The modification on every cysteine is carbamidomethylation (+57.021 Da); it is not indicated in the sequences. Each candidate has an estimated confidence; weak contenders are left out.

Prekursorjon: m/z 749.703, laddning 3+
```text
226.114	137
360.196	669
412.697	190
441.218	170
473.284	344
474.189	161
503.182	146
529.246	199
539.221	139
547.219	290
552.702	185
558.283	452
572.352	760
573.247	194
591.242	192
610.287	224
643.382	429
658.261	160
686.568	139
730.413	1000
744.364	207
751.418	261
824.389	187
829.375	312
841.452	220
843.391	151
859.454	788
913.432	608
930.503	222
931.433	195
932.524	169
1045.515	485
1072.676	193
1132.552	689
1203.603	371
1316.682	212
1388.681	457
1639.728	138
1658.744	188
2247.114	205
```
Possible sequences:
1) VAGLSDDTTALASDAESAVIGQR 0.99
PTMs: none | Theoretical neutral mass: 2246.1026 Da | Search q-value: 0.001 | Protein match: Sensory rhodopsin I transducer (htr1, P0DMI3) | Position in protein: 458-480 | Order not fixed by the main ion series: V1-A10, G21-R23
Fragment annotation:
| m/z | ion |
|---|---|
| 730.41 | y7 |
| 859.45 | y8 |
| 572.35 | y5 |
| 1132.55 | y11 |
| 360.20 | y3 |
| 913.43 | b10-18 |
| 1045.52 | y10 |
| 1388.68 | b15 |
| 643.38 | y6 |
| 1203.60 | y12 |
| 473.28 | y4 |
| 930.50 | y9 |
| 841.45 | y8-18 |
| 1316.68 | y13 |
| 2247.11 | p |
| 931.43 | b10 |

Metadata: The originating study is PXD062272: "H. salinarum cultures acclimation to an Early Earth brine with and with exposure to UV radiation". Sample species: Halobacterium salinarum NRC-1. Recorded for this sample: strain: NRC-1; material: cell envelope extract; extract: cell envelope proteins, tryptic digest. Enzyme: trypsin. Instrument for these spectra: maXis.